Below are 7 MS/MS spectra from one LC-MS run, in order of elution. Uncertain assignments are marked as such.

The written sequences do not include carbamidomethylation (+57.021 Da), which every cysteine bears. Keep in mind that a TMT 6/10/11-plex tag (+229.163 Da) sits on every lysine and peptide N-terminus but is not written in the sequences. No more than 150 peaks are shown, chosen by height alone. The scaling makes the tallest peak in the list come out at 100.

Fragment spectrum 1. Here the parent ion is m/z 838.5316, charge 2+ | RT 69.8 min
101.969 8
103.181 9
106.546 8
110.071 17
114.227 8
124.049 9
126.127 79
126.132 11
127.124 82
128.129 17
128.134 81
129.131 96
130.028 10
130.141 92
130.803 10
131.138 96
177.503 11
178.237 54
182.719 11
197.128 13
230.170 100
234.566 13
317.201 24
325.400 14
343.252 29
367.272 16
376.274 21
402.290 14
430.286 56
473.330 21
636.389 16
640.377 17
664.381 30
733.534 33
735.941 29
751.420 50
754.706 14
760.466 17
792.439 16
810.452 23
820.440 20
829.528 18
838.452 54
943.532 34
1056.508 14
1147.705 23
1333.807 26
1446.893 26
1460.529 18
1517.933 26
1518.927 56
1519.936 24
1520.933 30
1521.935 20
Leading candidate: LSVGLEDKK
How sure: confident
Molecular formula: C67[13C]12H137N14[15N]3O21
Species: Felis catus
Annotated peaks: 126.13 (reporter ion), 126.13 (reporter ion), 127.12 (reporter ion), 128.13 (reporter ion), 128.13 (reporter ion), 129.13 (reporter ion), 130.14 (reporter ion), 131.14 (reporter ion), 230.17 (tag ion), 343.25 (b1), 376.27 (y1), 402.29 (a2), 430.29 (b2), 733.53 (y2), 829.53 (parent-H2O^2+), 943.53 (b7), 1147.71 (y6), 1333.81 (y8)

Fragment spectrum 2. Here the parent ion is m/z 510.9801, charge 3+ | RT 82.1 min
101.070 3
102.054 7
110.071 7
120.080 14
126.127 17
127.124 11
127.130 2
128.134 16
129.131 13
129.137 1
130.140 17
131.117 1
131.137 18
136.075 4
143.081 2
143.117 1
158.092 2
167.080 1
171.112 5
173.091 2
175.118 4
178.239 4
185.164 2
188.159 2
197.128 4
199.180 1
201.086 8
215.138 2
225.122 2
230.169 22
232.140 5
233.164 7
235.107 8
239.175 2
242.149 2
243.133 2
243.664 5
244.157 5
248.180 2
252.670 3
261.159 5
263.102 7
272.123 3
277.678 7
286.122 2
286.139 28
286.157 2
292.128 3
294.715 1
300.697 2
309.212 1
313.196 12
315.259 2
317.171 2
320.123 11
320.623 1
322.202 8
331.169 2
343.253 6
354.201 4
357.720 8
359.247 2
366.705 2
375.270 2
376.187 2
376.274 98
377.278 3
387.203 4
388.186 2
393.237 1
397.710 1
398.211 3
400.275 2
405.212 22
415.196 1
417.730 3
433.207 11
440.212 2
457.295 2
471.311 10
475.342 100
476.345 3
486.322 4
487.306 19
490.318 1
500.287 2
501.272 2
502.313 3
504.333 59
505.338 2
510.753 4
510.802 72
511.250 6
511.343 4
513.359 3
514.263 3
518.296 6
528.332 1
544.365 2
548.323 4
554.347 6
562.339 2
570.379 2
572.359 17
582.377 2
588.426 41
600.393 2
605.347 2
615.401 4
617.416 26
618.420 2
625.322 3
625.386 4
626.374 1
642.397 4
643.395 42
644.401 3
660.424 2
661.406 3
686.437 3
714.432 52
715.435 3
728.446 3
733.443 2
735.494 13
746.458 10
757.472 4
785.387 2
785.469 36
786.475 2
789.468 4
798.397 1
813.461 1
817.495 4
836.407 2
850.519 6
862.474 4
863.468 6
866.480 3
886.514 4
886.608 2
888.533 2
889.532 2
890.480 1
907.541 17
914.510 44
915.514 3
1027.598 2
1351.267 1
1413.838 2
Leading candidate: IQTAAAELQK
How sure: confident
Molecular formula: C62[13C]8H121N15[15N]2O20
Species: Felis catus
Annotated peaks: 101.07 (Q immonium), 102.05 (E immonium), 126.13 (reporter ion), 127.12 (reporter ion), 127.13 (reporter ion), 128.13 (reporter ion), 129.13 (reporter ion), 129.14 (reporter ion), 130.14 (reporter ion), 131.14 (reporter ion), 143.08 (int. AA), 173.09 (int. TA), 201.09 (int. AE), 215.14 (int. EL-CO), 225.12 (int. EL-H2O), 230.17 (tag ion), 242.15 (int. LQ), 243.13 (int. EL), 244.16 (y2-NH3^2+), 252.67 (y2^2+), 272.12 (int. AAE), 300.70 (y3-NH3^2+), 309.21 (y3^2+), 315.26 (a1), 343.25 (b1), 359.25 (y1-NH3), 376.27 (y1), 377.28 (y1 13C), 471.31 (b2), 486.32 (y2-H2O), 487.31 (y2-NH3), 504.33 (y2), 505.34 (y2 13C), 544.37 (a3), 554.35 (b3-H2O), 572.36 (b3), 600.39 (y3-NH3), 615.40 (a4), 617.42 (y3), 618.42 (y3 13C), 625.39 (b4-H2O), 626.37 (b4-NH3), 643.40 (b4), 644.40 (b4 13C), 686.44 (a5), 714.43 (b5), 715.44 (b5 13C), 728.45 (y4-H2O), 746.46 (y4), 757.47 (a6), 785.47 (b6), 786.48 (b6 13C), 817.50 (y5), 886.51 (a7), 888.53 (y6), 889.53 (y6 13C), 914.51 (b7), 915.51 (b7 13C), 1027.60 (b8)

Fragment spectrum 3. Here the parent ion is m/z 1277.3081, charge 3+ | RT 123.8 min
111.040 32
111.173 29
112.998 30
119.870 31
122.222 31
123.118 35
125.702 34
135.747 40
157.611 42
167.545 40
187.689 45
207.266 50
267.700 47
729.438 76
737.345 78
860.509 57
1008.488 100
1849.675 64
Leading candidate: ELSGLPSGPSAGSGPPPPPPGPPPPPVPTSSGSDESASR
How sure: tentative
Annotated peaks: 729.44 (b5), 737.35 (y15^2+), 1008.49 (y21^2+)

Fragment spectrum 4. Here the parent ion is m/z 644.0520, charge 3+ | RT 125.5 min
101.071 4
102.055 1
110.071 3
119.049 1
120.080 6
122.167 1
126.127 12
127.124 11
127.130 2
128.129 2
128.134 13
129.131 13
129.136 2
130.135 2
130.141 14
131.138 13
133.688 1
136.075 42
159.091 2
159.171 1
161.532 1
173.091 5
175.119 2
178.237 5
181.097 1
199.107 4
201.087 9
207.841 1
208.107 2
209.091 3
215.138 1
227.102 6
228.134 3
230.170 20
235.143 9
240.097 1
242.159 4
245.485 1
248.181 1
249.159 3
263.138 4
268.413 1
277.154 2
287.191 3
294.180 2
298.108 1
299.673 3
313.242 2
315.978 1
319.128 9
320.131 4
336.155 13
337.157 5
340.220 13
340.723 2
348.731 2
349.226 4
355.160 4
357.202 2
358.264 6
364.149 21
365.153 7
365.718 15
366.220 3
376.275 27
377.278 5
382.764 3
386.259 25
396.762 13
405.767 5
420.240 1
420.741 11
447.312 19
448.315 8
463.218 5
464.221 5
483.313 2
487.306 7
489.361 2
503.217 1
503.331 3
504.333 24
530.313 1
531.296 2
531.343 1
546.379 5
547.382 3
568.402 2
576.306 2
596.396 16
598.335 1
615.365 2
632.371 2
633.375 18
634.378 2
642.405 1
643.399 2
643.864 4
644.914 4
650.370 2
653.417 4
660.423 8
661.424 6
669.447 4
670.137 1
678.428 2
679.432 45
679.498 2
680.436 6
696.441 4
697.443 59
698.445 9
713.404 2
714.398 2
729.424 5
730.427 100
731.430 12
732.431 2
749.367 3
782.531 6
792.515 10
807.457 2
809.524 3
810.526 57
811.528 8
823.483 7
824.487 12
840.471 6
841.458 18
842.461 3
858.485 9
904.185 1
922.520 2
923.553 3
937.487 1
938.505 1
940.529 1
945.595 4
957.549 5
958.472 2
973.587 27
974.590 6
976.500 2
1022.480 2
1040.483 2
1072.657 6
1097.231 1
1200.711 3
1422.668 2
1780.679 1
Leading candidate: GVPLTIYVQPEQK
How sure: confident
Molecular formula: C84[13C]8H150N18[15N]2O24
Species: Felis catus
Annotated peaks: 101.07 (Q immonium), 102.06 (E immonium), 126.13 (reporter ion), 127.12 (reporter ion), 127.13 (reporter ion), 128.13 (reporter ion), 128.13 (reporter ion), 129.13 (reporter ion), 129.14 (reporter ion), 130.14 (reporter ion), 130.14 (reporter ion), 131.14 (reporter ion), 136.08 (Y immonium), 199.11 (int. PE-CO), 209.09 (int. PE-H2O), 215.14 (int. LT), 227.10 (int. PE), 228.13 (int. VQ), 230.17 (tag ion), 235.14 (int. YV-CO), 249.16 (int. IY-CO), 263.14 (int. YV), 277.15 (int. IY), 287.19 (b1), 355.16 (int. QPE), 357.20 (y4-NH3^2+), 358.26 (a2), 365.72 (y4^2+), 366.22 (y4^2+ 13C), 376.28 (y1), 377.28 (y1 13C), 386.26 (b2), 420.74 (y5-H2O^2+), 483.31 (b3), 487.31 (y2-NH3), 504.33 (y2), 568.40 (a4), 596.40 (b4), 615.37 (y3-H2O), 633.38 (y3), 634.38 (y3 13C), 669.45 (a5), 679.43 (b5-H2O), 680.44 (b5-H2O 13C), 697.44 (b5), 698.45 (b5 13C), 713.40 (y4-NH3), 730.43 (y4), 731.43 (y4 13C), 732.43 (y4 13C2), 782.53 (a6), 792.52 (b6-H2O), 810.53 (b6), 811.53 (b6 13C), 840.47 (y5-H2O), 841.46 (y5-NH3), 842.46 (y5-NH3 13C), 858.49 (y5), 940.53 (y6-NH3), 945.60 (a7), 957.55 (y6), 973.59 (b7), 974.59 (b7 13C), 1072.66 (b8), 1200.71 (b9)

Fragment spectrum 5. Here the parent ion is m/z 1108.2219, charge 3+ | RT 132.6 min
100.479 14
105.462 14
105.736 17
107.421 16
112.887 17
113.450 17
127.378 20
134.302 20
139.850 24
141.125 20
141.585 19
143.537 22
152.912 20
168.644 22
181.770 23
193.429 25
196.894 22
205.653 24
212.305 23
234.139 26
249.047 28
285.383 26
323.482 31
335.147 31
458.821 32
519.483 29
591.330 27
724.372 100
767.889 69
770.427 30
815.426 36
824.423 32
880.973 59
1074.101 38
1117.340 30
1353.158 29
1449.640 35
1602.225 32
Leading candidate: RPVTYVDQSGDSIIIETLNHEVYECR
How sure: tentative
Annotated peaks: 335.15 (y2), 724.37 (b11^2+), 767.89 (b12^2+), 815.43 (b13-H2O^2+), 824.42 (b13^2+), 880.97 (b14^2+), 1449.64 (y11)

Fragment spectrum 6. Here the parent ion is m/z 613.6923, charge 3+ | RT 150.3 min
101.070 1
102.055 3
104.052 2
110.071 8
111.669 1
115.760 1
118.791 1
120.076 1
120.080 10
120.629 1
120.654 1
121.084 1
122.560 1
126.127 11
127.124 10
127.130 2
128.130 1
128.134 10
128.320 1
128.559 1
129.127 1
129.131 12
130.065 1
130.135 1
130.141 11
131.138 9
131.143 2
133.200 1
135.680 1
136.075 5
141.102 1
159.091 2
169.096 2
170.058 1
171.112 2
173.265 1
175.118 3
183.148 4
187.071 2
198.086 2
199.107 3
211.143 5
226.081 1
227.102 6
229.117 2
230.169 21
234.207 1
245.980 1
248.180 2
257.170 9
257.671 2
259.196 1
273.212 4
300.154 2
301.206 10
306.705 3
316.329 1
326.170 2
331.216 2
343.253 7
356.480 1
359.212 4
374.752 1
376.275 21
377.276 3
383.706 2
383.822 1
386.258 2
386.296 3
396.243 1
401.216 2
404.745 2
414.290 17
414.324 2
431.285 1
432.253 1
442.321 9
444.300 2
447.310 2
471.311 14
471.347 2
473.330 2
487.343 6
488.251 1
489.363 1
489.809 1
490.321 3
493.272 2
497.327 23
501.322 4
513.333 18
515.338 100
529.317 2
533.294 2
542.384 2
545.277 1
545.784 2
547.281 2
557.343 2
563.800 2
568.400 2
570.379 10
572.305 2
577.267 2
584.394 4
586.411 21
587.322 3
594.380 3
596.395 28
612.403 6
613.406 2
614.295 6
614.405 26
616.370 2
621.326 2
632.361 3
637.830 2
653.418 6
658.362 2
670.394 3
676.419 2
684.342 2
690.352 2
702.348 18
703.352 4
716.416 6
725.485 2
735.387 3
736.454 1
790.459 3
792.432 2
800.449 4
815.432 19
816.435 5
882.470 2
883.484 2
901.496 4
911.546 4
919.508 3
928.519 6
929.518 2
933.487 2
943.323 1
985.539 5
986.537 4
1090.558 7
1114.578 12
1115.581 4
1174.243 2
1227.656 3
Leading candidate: EIDDLIGELVHK
How sure: confident
Molecular formula: C77[13C]8H141N17[15N]2O25
Species: Felis catus
Annotated peaks: 102.06 (E immonium), 110.07 (H immonium), 126.13 (reporter ion), 127.12 (reporter ion), 127.13 (reporter ion), 128.13 (reporter ion), 128.13 (reporter ion), 129.13 (reporter ion), 129.13 (reporter ion), 130.14 (reporter ion), 130.14 (reporter ion), 131.14 (reporter ion), 131.14 (reporter ion), 230.17 (tag ion), 257.17 (y2^2+), 257.67 (y2^2+ 13C), 300.15 (int. IGE), 306.71 (y3^2+), 331.22 (a1), 359.21 (b1), 376.28 (y1), 377.28 (y1 13C), 444.30 (a2), 513.33 (y2), 587.32 (b3), 684.34 (b4-H2O), 702.35 (b4), 703.35 (b4 13C), 725.49 (y4), 815.43 (b5), 816.44 (b5 13C), 911.55 (y6), 928.52 (b6), 929.52 (b6 13C), 985.54 (b7), 986.54 (b7 13C), 1114.58 (b8), 1115.58 (b8 13C), 1227.66 (b9)

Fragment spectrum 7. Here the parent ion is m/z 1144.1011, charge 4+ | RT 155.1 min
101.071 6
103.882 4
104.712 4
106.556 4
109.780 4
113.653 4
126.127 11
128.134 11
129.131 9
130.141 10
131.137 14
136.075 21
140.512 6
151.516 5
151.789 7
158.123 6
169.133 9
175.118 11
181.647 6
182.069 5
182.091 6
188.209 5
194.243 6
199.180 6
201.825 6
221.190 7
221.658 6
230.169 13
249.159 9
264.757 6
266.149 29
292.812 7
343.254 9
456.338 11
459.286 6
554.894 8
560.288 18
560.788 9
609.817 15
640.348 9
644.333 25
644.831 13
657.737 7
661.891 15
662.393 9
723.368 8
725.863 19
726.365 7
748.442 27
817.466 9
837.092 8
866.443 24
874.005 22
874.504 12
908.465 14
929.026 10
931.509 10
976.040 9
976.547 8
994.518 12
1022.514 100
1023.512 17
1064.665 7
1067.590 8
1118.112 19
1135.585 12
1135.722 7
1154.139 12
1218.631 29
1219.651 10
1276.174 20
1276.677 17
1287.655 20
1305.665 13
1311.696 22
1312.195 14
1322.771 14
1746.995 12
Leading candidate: LLYECNPVSYIIEQAGGMATTGTQPVLDVKPESIHQR
How sure: fairly confident
Molecular formula: C196[13C]8H328N50[15N]2O62S2
Species: Felis catus
Annotated peaks: 101.07 (Q immonium), 126.13 (reporter ion), 128.13 (reporter ion), 129.13 (reporter ion), 130.14 (reporter ion), 131.14 (reporter ion), 136.08 (Y immonium), 175.12 (y1), 230.17 (tag ion), 343.25 (b1), 456.34 (b2), 640.35 (y5), 661.89 (y9^2+), 662.39 (y9^2+ 13C), 748.44 (b4), 866.44 (y7), 874.01 (y13^2+), 874.50 (y13^2+ 13C), 908.47 (b5), 929.03 (y14-H2O^2+), 994.52 (a6), 1022.51 (b6), 1023.51 (b6 13C), 1067.59 (y17^2+), 1118.11 (y18^2+), 1218.63 (b8), 1276.17 (y22^2+), 1276.68 (y22^2+ 13C), 1287.66 (b9-H2O), 1305.67 (b9), 1311.70 (y23^2+), 1312.20 (y23^2+ 13C), 1322.77 (y9), 1747.00 (y13)

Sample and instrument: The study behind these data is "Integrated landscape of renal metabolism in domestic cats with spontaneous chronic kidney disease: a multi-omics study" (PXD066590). Origin (species): Felis catus. Cleavage enzyme: trypsin. The instrument was Orbitrap Fusion Lumos.